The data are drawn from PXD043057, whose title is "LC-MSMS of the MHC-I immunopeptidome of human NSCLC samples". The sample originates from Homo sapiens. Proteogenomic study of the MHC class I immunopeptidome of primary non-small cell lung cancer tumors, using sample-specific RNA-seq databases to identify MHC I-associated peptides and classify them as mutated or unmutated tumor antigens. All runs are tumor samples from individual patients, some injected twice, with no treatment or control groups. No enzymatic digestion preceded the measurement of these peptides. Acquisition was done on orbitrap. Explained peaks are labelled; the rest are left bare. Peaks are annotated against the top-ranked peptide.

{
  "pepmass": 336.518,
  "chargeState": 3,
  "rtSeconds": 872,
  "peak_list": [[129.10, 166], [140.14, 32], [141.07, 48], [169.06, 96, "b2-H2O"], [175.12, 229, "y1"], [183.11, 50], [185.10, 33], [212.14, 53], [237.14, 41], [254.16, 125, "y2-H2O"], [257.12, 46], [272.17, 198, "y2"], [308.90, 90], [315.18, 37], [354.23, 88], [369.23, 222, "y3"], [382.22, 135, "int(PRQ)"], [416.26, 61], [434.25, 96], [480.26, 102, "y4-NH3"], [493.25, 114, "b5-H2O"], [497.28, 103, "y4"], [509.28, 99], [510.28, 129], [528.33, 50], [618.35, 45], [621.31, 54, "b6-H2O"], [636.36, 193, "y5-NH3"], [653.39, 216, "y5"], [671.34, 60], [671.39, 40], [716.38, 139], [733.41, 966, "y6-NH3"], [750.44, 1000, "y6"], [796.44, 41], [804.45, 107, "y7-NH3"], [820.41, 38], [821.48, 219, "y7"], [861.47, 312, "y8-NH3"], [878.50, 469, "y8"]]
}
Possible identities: {"EGAPRQPPR": "99%"}
Modifications: none
Formula: C42H70N16O13
Calculated monoisotopic mass: 1006.5308 Da
Bond coverage: 8 of 8
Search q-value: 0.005
Species: Homo sapiens
Neutral mass: 1006.532 Da
Order not shown by the fragments: none